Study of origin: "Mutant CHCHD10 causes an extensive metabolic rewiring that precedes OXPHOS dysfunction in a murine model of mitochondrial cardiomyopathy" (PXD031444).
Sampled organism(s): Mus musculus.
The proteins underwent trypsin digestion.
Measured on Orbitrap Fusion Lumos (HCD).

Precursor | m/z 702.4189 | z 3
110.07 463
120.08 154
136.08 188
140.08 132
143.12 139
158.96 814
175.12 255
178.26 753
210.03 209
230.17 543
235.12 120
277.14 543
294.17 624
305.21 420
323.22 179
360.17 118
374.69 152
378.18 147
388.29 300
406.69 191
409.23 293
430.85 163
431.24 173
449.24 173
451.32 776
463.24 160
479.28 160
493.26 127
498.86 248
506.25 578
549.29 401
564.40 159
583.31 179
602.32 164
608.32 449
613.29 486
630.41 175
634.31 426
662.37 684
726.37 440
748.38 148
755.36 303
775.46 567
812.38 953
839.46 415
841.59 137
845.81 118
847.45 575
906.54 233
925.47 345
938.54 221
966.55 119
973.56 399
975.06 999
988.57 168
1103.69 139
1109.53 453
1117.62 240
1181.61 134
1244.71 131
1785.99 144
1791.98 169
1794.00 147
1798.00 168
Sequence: HRPDLIDFDK[TMTpro]LK[TMTpro]
Conf.: firm
Mods: a TMTpro tag on K10 and a TMTpro tag on K12
Precursor mass error: +2.8 ppm
Share of listed intensity explained: 26%
Backbone bonds with an ion: 6 of 11
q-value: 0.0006
Observed mass: 2104.235 Da
Residues the ladder does not order: H1-R2, P3-D4, L5-D7, F8-D9
Fragment annotation: 451.32 is y1 | 564.40 is y2 | 498.86 is y3²⁺ | 906.54 is y10²⁺ | 294.17 is b2 | 506.25 is b4 | 847.45 is b7 | 1109.53 is b9 | 277.14 is b2-NH3 | 110.07 is immonium H | 120.08 is immonium F | 305.21 is tag ion